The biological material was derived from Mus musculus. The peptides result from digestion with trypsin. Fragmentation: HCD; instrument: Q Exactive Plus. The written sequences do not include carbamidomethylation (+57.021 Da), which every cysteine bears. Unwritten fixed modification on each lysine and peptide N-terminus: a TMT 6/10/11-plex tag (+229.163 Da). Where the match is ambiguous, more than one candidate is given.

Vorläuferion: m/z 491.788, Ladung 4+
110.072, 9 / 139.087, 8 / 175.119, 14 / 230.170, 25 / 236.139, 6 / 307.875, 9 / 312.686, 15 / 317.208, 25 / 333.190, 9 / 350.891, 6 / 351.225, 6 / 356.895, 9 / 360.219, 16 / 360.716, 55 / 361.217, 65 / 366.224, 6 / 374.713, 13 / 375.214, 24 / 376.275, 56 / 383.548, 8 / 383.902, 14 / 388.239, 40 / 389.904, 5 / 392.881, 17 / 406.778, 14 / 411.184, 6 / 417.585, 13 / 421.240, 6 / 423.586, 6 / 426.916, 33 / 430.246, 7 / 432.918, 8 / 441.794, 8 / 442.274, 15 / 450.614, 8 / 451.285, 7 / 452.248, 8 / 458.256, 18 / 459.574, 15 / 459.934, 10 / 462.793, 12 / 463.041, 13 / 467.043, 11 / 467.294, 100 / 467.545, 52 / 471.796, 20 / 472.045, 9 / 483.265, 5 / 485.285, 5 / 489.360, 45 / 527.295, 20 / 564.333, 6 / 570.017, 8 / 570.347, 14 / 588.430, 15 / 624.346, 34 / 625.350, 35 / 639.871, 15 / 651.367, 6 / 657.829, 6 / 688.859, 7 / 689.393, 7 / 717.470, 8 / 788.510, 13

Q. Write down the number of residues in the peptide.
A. 10 residues.

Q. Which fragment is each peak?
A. [(376.275, "y1 +K"), (489.360, "y2 +L"), (588.430, "y3 +V"), (717.470, "y4 +E"), (788.510, "y5 +A"), (392.881, "b5+++"), (688.859, "b7++ +AE"), (459.574, "b7+++"), (406.778, "b3-H3PO4++"), (639.871, "b7-H3PO4++"), (467.294, "p-H3PO4++++"), (110.072, "imm(H)"), (230.170, "cleaved tag"), (467.545, "p-H3PO4++++ isotope")]

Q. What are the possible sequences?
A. RKS(+79.97)HEAEVLK
Match confidence: 0.99